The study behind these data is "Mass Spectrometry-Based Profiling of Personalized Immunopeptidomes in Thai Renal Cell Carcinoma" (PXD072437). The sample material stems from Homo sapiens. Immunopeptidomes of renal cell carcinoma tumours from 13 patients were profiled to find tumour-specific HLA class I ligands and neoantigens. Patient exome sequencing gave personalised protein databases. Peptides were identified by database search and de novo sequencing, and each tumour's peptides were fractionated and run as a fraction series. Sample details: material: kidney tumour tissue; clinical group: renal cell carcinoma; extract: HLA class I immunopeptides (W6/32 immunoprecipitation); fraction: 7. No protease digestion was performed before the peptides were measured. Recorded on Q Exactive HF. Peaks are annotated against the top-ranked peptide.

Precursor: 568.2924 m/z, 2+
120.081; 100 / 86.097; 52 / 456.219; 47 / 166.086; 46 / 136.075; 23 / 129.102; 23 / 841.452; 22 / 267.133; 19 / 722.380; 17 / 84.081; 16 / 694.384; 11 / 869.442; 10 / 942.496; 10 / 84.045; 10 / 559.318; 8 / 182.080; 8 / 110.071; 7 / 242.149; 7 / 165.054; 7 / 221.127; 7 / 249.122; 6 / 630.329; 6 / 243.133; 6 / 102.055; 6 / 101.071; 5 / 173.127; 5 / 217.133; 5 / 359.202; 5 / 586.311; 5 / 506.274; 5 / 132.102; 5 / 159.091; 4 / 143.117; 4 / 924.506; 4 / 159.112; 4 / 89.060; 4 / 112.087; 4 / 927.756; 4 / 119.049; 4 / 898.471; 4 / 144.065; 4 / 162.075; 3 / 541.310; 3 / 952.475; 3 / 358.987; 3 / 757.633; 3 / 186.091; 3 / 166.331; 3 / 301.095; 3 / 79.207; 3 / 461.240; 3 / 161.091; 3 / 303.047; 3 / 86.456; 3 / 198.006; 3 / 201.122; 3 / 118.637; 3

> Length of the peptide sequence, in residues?
Residue count: 9.

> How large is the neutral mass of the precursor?
1134.570 Da, where the mass equals 2 times (m/z − 1.00728).

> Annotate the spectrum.
86.10: imm. L/I | 112.09: imm. R-NH3 | 120.08: imm. F | 136.08: imm. Y | 166.09: y1 | 173.13: internal-IS-CO | 201.12: internal-IS | 249.12: y2-H2O | 267.13: y2 | 359.20: b3 | 541.31: b5-H2O | 559.32: b5 | 694.38: a6 | 722.38: b6 | 841.45: a7 | 869.44: b7

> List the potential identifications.
  TTRISYFTF | 0.99

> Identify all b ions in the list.
b3, b5, b6 and b7.

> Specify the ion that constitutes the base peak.
For m/z 120.081, the assignment is imm. F: the immonium ion of phenylalanine.

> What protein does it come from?
Thioredoxin-like protein 1 (TXNL1, O43396), residues 257 to 265.

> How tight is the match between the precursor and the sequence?
The expected m/z is 568.2928, making the error -0.6 ppm.